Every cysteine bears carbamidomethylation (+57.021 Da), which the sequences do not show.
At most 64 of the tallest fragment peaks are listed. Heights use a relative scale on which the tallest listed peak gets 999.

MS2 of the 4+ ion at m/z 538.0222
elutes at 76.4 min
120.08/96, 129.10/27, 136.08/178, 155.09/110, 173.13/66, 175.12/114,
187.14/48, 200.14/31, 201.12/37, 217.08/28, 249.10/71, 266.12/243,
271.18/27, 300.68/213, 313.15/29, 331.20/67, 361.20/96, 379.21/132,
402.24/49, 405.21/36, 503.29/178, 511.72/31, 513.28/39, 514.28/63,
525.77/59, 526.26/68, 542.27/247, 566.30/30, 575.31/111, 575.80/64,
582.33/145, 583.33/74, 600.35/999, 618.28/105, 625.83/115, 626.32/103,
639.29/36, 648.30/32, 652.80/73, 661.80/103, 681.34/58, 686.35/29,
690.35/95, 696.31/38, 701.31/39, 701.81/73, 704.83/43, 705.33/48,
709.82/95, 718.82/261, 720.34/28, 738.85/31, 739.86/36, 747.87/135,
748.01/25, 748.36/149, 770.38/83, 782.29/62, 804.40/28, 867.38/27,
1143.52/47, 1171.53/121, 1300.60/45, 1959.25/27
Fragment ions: no assignments
Interpretation: unassigned
Precursor neutral mass: 2148.060 Da

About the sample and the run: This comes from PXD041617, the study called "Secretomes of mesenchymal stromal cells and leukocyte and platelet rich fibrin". Species sampled: Homo sapiens. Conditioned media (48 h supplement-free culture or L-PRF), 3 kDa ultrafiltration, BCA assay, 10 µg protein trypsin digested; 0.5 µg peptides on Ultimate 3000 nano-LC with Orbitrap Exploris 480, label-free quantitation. Sample details: material: L-PRF conditioned medium; extract: conditioned medium, 3 kDa ultrafiltration. The digest was prepared with trypsin. MS/MS fragmentation: HCD.